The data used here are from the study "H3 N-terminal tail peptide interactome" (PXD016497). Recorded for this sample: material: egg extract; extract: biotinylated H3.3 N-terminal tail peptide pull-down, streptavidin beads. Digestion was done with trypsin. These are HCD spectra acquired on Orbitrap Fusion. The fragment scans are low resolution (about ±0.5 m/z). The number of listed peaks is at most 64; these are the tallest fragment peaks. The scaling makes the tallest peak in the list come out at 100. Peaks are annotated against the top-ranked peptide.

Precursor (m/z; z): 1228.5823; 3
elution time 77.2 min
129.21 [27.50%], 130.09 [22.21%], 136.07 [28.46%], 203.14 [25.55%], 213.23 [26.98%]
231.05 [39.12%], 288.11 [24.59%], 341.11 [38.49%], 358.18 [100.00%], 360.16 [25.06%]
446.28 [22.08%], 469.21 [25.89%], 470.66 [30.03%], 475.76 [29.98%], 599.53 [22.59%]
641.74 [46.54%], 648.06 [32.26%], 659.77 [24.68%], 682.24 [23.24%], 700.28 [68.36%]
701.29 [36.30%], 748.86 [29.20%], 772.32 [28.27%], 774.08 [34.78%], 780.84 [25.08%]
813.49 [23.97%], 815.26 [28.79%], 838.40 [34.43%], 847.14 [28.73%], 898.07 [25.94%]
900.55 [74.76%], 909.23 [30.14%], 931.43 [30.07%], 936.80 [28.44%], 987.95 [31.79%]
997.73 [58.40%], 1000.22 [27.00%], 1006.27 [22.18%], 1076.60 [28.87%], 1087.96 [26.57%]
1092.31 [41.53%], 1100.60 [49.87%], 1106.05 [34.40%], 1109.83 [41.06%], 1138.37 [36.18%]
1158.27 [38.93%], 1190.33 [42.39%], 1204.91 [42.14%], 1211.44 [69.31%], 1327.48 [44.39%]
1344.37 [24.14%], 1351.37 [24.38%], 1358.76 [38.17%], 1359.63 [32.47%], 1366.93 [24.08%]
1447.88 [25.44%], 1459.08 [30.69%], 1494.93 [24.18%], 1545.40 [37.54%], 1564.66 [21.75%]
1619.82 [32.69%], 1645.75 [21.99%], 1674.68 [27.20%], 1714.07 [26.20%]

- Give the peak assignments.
  y_3	358.18
y_6	700.28
y_7	813.49
y_8	900.55
y_10	1100.60
y_12	1358.76
y_17^2	936.80
y_18^2	987.95
y_27^2	1545.40
y_30^2	1645.75
b_2	231.05
b_7	682.24
b_12^2	641.74
b_18^2	1006.27
y_3-NH3	341.11
y_4-NH3	469.21
a_2	203.14
immonium Y	136.07
y_6 13C	701.29
y_12 13C	1359.63

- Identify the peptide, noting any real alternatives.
  1. TEYGGSSVNTERENWTQATDVEESLSITLQPNK: 99%

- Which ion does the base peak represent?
  The peak at m/z 358.18 is assigned to y_3, which represents the last 3 residues (PNK), charge 1+.

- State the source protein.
  Uncharacterized protein (XELAEV_18044446mg, A0A974H3D2), residues 270 to 302.